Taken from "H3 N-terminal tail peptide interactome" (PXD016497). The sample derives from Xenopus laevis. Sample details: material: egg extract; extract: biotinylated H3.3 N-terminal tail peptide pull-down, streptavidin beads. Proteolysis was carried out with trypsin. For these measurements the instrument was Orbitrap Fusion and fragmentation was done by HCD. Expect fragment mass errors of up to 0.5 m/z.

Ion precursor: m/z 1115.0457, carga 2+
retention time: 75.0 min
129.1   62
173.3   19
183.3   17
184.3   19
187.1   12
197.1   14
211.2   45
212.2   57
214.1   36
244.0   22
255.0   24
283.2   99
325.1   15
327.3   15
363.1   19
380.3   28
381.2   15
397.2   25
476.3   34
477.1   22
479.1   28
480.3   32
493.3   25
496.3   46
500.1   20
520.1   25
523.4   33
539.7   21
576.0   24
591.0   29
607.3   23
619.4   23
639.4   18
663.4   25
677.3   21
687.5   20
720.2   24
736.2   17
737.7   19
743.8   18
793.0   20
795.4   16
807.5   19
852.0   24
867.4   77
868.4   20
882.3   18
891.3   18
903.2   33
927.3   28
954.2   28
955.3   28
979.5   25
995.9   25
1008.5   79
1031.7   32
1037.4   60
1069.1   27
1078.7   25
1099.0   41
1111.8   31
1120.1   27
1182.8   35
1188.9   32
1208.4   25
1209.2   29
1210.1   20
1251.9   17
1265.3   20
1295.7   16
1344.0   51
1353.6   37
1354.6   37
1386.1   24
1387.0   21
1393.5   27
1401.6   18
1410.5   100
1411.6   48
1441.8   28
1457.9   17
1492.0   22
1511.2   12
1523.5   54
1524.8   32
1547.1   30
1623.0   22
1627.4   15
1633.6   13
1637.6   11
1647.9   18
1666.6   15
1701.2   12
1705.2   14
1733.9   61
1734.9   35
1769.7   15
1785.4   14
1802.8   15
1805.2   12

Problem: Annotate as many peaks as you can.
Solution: 129.1 [y1-H2O] | 197.1 [b2-NH3] | 214.1 [b2] | 283.2 [a3] | 397.2 [a4] | 496.3 [b5] | 677.3 [y11²⁺] | 720.2 [y5] | 867.4 [y15²⁺] | 903.2 [y16²⁺] | 1008.5 [y18²⁺] | 1037.4 [y8-H2O] | 1353.6 [y11] | 1354.6 [y11 M+1] | 1393.5 [y12-NH3] | 1410.5 [y12] | 1411.6 [y12 M+1] | 1733.9 [y15] | 1734.9 [y15 M+1]

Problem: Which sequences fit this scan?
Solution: VNPNAPILGPSNTFSEWEEK [0.99]

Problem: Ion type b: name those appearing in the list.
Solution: b2 and b5.

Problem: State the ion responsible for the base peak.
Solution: The signal at m/z 1410.5 corresponds to y12, namely the last 12 residues (GPSNTFSEWEEK), charge 1+.